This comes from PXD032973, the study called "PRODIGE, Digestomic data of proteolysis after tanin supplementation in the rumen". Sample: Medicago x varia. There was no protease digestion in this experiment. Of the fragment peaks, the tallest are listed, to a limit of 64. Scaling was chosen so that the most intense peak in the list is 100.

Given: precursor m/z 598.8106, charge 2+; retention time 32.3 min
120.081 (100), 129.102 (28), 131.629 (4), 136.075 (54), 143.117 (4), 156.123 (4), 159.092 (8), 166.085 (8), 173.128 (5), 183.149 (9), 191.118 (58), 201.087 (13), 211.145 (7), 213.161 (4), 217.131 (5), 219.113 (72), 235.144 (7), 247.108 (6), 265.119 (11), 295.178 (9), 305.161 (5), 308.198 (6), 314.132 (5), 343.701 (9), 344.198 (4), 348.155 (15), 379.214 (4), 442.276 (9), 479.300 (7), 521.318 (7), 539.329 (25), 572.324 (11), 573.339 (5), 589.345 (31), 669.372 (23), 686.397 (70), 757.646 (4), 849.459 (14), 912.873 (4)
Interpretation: FAEYPPLGRF (0.99)
Modifications: none
Formula: C59H81N13O14
Explained intensity: 78%
Bond coverage: 6 of 9
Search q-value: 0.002
Protein match: Elongation factor 1-alpha (DT6, A0A978W6Y8)
Position in protein: 403-412
Measured neutral mass: 1195.607 Da
Matched peaks: 120.081 is F immonium, 136.075 is Y immonium, 166.085 is y1, 183.149 is int. PL-CO, 191.118 is a2, 201.087 is int. AE, 211.145 is int. PL, 219.113 is b2, 295.178 is y5²⁺, 305.161 is y2-NH3, 308.198 is int. PPL, 343.701 is y6²⁺, 348.155 is b3, 379.214 is y3, 521.318 is int. PPLGR, 572.324 is y5-NH3, 589.345 is y5, 669.372 is y6-NH3, 686.397 is y6, 849.459 is y7